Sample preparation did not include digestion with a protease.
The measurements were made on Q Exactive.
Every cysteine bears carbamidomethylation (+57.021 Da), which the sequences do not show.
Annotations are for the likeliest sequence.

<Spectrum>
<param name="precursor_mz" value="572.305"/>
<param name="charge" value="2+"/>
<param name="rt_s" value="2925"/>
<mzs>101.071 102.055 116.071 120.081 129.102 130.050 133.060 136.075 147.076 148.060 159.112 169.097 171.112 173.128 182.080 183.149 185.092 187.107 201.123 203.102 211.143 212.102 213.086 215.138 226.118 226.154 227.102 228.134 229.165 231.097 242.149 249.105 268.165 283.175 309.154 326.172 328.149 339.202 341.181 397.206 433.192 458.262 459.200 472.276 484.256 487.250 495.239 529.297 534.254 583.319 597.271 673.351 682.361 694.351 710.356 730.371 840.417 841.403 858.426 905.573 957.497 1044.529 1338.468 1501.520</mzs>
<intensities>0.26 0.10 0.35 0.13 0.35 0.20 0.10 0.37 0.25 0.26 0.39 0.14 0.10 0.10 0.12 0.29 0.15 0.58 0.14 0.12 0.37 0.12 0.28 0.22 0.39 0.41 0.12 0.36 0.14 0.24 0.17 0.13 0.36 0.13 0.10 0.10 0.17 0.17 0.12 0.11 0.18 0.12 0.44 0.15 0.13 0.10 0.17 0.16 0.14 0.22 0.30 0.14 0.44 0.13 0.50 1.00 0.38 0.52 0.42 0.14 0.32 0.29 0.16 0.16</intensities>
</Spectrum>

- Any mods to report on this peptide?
  The answer is no.

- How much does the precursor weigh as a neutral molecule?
  With 1.00728 as the proton mass, (m/z − 1.00728) × 2 = 1142.595 Da.

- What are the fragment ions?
  148.060: y1 +E; 472.276: y4 +PKV; 529.297: y5 +G; 673.351: y7 +GS; 730.371: y8 +G; 858.426: y9 +Q; 957.497: y10 +V; 1044.529: y11 +S; 187.107: b2 +VS; 130.050: y1-18; 840.417: y9-18; 841.403: y9-17; 169.097: b2-18; 268.165: b3-18; 397.206: b4-17; 159.112: a2; 283.175: int. GPK; 101.071: immonium Q; 102.055: immonium E

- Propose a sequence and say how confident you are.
    VSVQGGSGPKVE, 99%

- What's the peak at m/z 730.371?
  Peak at m/z 730.371, assigned y8: the last 8 residues (GGSGPKVE), charge 1+.

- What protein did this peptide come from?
  Diacylglycerol O-acyltransferase 1 (Dgat1, Q9Z2A7), residues 19 to 30.